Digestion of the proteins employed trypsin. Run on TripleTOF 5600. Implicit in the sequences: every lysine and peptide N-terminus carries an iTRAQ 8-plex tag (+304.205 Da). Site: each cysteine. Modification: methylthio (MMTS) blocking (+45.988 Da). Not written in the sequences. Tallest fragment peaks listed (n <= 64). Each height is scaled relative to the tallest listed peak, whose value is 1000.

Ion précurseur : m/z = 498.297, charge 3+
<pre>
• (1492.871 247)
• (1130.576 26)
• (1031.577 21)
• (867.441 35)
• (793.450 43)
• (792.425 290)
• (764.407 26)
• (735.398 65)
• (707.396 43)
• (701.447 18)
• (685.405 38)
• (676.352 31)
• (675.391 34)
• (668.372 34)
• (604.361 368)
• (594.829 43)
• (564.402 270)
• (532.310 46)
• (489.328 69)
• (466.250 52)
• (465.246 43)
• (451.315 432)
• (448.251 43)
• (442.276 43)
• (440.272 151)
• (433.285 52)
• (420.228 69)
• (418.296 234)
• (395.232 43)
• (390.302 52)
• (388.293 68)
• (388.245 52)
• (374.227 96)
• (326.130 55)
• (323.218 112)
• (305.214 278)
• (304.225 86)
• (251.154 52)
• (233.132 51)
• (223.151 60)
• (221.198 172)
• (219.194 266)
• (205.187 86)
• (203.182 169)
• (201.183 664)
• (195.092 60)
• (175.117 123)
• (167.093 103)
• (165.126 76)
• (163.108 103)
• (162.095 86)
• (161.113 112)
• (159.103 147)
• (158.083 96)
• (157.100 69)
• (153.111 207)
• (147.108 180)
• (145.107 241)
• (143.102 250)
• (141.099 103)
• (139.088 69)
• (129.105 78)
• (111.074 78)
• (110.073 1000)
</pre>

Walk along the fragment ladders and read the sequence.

The precursor ion at m/z 498.297 carries charge 3+, so its neutral mass is 1491.869 Da.

b ladder, read from the N-terminal end, beginning with a proton (1.007):
b1 418.296: +417.289 = L/I with the terminal +304.21
b2 489.328: +71.032 = A
b3 604.361: +115.033 = D
b4 735.398: +131.037 = M
b5 792.425: +57.027 = G
Gap from the last b ion to MH+ - H2O: 682.44 = a gap that this step does not resolve

Partial sequence: LADMG{682.44}. L is written for L/I.

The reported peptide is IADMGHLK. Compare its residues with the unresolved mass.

682.44 Da is HLK[+304.2054], whose residues add up to 682.443.
The whole peptide comes to 1491.869 Da, against 1491.869 measured.

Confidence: very high
Fragment assignments: 451.32 -> y1, 564.40 -> y2, 418.30 -> b1, 489.33 -> b2, 604.36 -> b3, 735.40 -> b4, 792.43 -> b5, 465.25 -> b6++, 390.30 -> a1, 1492.87 -> precursor, 326.13 -> internal MGH, 110.07 -> imm(H), 305.21 -> cleaved tag